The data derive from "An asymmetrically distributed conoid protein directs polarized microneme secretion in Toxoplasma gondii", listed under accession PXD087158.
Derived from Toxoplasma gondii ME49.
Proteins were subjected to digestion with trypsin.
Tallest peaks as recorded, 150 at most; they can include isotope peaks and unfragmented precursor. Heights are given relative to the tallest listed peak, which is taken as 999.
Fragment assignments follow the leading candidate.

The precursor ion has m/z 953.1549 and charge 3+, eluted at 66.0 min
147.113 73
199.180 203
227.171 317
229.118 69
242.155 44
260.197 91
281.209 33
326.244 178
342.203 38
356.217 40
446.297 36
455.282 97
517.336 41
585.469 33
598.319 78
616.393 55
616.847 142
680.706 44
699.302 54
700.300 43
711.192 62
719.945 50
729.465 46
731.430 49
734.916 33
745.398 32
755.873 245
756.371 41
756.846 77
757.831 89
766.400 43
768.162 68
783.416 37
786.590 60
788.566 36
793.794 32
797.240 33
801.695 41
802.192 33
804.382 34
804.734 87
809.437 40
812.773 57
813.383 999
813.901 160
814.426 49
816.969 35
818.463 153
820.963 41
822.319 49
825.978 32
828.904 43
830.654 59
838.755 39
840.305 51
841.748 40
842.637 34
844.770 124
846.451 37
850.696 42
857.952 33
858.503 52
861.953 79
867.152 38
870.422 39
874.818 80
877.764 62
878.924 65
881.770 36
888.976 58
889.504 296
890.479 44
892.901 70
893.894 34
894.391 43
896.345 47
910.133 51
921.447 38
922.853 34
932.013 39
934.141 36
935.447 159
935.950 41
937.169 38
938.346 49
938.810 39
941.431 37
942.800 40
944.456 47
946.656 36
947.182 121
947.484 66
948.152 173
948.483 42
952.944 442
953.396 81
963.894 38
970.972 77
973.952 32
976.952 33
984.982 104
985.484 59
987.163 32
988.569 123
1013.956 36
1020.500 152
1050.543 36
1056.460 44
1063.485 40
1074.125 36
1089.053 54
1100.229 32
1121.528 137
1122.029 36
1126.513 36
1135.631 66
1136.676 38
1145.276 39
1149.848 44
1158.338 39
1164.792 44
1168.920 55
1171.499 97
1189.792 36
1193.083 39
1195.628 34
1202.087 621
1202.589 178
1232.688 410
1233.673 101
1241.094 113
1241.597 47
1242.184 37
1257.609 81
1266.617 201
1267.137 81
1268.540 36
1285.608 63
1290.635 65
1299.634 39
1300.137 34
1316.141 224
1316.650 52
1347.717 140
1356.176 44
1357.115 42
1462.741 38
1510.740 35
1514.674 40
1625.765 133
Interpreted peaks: 147.113 = y1 +K, 260.197 = y2 +L, 446.297 = y4 +SV, 517.336 = y5 +A, 731.430 = y7 +DV, 818.463 = y8 +S, 889.504 = y9 +A, 988.569 = y10 +V, 1135.631 = y11 +F, 1232.688 = y12 +P, 616.847 = y12++, 1347.717 = y13 +D, 1462.741 = y14 +D, 1202.087 = y22++, 1266.617 = y23++ +E, 1316.141 = y24++ +V, 877.764 = y24+++, 326.244 = b3 +LLV, 455.282 = b4 +E, 1195.628 = b10, 598.319 = b10++, 1510.740 = b13 +AED, 755.873 = b13++, 1625.765 = b14 +D, 813.383 = b14++, 935.447 = b16++ +PF, 984.982 = b17++ +V, 1020.500 = b18++ +A, 1121.528 = b20++ +SD, 1299.634 = b24++, 1356.176 = b25++ +L, 1193.083 = y22-H2O++, 1257.609 = y23-H2O++, 804.382 = b14-H2O++, 1241.094 = b23-H2O++, 1290.635 = b24-H2O++, 199.180 = a2, 947.484 = prec-NH3+++, 229.118 = int VE, 342.203 = int LVE, 756.371 = b13++ M+1, 935.950 = b16++ M+1, 985.484 = b17++ M+1, 1122.029 = b20++ M+1, 1202.589 = y22++ M+1, 1241.597 = b23-H2O++ M+1, 1300.137 = b24++ M+1, 1316.650 = y24++ M+1
Assignment: LLVEPEKRDDAEDDPFVASDVASVLK (prob. 99%)
Mods: none
Chemical formula: C125H201N31O45
Theoretical neutral mass: 2856.4393 Da
Backbone bonds with an ion: 17 of 25
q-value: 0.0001
Protein match: Redoxin domain-containing protein (TGME49_286630, A0A125YMB2)
Protein positions: 256-281